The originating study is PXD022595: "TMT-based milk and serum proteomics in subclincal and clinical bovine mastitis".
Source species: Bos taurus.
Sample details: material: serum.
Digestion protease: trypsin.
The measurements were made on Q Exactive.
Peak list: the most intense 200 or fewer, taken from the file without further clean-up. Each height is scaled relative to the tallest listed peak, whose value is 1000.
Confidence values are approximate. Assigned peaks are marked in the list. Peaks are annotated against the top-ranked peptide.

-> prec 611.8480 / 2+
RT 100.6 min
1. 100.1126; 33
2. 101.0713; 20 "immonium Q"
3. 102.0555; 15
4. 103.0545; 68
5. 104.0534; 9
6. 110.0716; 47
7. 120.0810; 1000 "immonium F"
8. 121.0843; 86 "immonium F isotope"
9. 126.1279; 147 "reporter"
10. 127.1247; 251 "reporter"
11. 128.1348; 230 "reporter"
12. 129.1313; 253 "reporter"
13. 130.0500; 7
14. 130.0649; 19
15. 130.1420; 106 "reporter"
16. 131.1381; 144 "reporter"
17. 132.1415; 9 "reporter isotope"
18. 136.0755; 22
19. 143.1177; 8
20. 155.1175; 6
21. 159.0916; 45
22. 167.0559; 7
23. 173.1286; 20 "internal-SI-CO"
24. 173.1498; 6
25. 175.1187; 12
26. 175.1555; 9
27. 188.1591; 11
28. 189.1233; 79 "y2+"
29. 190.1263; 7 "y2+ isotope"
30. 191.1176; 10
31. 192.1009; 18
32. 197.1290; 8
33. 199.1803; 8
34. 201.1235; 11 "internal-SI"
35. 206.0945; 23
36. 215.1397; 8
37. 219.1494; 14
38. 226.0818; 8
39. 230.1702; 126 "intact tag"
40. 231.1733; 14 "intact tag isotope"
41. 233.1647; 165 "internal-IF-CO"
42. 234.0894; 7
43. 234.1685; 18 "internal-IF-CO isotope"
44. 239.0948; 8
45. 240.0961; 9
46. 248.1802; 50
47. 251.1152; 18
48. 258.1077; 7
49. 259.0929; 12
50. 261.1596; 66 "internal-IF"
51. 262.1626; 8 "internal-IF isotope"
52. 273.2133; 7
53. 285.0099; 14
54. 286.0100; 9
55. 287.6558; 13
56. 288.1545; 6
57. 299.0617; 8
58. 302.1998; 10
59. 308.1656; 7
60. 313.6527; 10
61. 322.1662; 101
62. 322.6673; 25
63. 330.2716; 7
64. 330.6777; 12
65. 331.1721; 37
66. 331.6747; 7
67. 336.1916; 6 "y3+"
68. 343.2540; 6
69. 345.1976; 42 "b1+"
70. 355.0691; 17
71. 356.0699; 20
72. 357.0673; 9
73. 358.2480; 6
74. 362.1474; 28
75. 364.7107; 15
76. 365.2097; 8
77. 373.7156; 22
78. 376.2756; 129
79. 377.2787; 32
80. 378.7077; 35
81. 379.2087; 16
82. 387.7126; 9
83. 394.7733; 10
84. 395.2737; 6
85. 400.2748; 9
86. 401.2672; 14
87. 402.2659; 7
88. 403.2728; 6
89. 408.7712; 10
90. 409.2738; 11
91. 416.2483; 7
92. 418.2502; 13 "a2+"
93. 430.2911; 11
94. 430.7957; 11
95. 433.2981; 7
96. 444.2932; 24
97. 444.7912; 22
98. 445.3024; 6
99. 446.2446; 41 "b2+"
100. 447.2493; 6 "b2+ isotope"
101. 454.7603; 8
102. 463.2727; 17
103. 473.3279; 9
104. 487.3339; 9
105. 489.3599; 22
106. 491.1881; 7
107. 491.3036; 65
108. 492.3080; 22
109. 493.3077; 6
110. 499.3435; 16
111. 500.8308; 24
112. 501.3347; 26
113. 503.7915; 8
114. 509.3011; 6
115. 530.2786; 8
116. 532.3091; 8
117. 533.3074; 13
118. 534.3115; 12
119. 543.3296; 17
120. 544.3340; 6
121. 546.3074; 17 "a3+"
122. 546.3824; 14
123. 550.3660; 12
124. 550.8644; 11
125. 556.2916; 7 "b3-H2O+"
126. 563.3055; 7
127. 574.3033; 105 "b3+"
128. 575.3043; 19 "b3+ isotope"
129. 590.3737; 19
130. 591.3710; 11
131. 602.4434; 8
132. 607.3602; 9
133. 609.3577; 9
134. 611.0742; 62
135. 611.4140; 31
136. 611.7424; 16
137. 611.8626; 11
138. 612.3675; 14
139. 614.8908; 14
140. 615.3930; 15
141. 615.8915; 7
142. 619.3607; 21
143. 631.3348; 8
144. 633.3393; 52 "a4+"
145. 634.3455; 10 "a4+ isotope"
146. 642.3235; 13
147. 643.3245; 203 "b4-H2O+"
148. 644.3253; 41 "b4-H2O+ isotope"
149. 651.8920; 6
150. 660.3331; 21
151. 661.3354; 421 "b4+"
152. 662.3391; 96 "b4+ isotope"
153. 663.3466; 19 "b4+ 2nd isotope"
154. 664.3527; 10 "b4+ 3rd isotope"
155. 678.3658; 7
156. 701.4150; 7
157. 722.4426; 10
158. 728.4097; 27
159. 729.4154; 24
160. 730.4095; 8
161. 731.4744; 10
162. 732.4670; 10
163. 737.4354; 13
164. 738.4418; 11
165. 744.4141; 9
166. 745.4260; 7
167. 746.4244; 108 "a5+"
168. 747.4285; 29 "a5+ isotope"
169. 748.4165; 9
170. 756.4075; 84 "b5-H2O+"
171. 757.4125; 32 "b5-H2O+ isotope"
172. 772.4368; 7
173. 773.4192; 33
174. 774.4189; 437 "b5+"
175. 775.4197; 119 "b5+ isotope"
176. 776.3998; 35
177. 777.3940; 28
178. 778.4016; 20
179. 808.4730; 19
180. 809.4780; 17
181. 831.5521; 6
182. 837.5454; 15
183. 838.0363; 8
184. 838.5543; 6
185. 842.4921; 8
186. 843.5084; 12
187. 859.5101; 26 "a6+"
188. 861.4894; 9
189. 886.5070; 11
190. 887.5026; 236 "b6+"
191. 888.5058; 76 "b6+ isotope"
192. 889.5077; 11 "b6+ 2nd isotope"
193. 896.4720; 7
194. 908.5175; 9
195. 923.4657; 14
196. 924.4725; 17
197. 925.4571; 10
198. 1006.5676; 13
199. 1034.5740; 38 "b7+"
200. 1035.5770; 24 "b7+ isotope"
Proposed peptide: [+229.1629]-DTQSIIFLG (confidence 0.99)
Mods: a TMT 6/10/11-plex tag on the N-terminus; Molecular formula: C53[13C]4H92N11[15N]O17; Theoretical neutral mass: 1221.6808 Da; Explained intensity: 68%; Backbone bonds with an ion: 7 of 8; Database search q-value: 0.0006; Neutral mass: 1221.681 Da; Specificity: one end was not made by the enzyme; Residues whose order the peaks leave open: L8-G9